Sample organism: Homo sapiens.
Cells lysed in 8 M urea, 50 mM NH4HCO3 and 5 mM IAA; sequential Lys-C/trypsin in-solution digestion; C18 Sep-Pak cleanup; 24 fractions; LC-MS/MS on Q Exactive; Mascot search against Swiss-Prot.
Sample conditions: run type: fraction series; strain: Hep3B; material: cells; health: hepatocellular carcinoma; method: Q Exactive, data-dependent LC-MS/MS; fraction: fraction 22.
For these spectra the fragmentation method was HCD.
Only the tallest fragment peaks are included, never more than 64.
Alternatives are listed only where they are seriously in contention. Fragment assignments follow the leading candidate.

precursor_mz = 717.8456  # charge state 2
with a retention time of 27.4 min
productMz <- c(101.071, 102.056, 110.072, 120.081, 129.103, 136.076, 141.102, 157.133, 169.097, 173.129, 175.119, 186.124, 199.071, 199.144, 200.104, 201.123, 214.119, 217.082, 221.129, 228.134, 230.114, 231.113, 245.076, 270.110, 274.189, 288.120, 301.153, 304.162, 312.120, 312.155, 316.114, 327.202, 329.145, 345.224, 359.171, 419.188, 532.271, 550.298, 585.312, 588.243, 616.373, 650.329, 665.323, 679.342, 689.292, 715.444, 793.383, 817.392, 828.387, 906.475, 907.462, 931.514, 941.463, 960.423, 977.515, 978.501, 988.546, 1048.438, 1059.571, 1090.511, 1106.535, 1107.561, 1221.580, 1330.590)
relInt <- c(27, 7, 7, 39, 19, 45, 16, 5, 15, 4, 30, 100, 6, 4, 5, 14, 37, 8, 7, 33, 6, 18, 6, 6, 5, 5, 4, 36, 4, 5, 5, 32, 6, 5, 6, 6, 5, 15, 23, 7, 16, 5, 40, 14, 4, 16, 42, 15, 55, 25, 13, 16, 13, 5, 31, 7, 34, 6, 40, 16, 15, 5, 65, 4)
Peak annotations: [(175.119, "y1"), (304.162, "y2"), (419.188, "y3"), (532.271, "y4"), (679.342, "y5"), (793.383, "y6"), (906.475, "y7"), (977.515, "y8"), (1106.535, "y9"), (1221.580, "y10"), (214.119, "b2"), (329.145, "b3"), (312.120, "b3-NH3"), (186.124, "a2"), (301.153, "a3"), (217.082, "int. DE-CO"), (228.134, "int. IN"), (245.076, "int. DE"), (316.114, "int. DEA"), (102.056, "immonium E"), (120.081, "immonium F")]
Interpretation: NVDEAINFIN(deam)ER (secure, 99%)
Modified residues: deamidation on N10; Elemental formula: C61H95N17O23; Bond coverage: 10 of 11; Neutral mass: 1433.677 Da; Residues whose order the peaks leave open: N1-V2